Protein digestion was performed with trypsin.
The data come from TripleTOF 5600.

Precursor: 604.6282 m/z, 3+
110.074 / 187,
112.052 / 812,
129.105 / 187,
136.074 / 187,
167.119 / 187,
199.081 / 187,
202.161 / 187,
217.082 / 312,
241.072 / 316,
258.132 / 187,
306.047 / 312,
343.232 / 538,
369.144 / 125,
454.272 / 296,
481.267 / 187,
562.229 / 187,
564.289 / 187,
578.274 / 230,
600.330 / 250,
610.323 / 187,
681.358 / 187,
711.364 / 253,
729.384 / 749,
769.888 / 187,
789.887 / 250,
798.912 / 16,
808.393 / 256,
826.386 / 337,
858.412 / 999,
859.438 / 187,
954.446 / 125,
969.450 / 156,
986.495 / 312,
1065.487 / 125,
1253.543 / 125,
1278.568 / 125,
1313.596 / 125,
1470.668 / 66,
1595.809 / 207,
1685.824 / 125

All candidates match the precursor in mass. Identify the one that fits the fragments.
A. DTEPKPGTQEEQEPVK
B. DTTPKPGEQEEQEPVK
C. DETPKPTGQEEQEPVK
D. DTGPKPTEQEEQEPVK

Best fit: D
The number of matched b and y ions is 9 for A, 9 for B, 7 for C and 11 for D.

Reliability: 99%
Annotated peaks: y(7) at 858.412, y(6) at 729.384, y(3) at 343.232, b(8) at 826.386, b(2) at 217.082, y(8) at 986.495, y(4)-18 at 454.272, b(8)-18 at 808.393, y(6)-18 at 711.364, y(5) at 600.330, y(14)-17(2+) at 789.887, y(14) at 1595.809, y(13)(2+) at 769.888, y(8)-17 at 969.450, b(9) at 954.446, b(10)-18 at 1065.487, y(11) at 1313.596